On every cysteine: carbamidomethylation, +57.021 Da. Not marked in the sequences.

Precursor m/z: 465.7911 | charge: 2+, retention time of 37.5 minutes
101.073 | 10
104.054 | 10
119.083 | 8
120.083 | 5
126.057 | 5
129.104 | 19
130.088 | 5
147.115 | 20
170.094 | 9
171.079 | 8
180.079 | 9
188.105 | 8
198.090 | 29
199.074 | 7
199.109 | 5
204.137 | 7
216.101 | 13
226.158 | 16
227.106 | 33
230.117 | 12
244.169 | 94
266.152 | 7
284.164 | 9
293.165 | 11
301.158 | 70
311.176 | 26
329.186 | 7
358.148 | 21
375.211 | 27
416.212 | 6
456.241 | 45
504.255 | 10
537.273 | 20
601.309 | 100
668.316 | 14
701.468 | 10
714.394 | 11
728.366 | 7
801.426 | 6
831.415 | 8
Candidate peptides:
1. TQVTAALVK (prob. 90%)
Theoretical neutral mass: 929.5546 Da; Precursor mass error: +14.0 ppm; Bonds covered: 3 of 8; From protein: Elongation factor Ts (tsf, A0AAW9JZS4); Protein positions: 2-10; Protein's organism: Carnobacterium maltaromaticum; Order not shown by the fragments: T1-Q2, T4-V8
Fragment matches: 130.088 y1-17, 147.115 y1, 230.117 b2, 311.176 b3-18, 329.186 b3, 701.468 y7

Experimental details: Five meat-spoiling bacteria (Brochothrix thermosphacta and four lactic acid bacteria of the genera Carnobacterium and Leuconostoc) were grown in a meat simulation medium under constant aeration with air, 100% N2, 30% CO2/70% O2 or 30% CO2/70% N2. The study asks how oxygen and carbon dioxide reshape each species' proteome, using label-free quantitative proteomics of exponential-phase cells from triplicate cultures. Recorded for this sample: material: bacterial cells; medium: meat simulation medium; time: exponential growth phase. The proteins underwent trypsin digestion. Instrument: Q Exactive HF-X (fragmentation by HCD).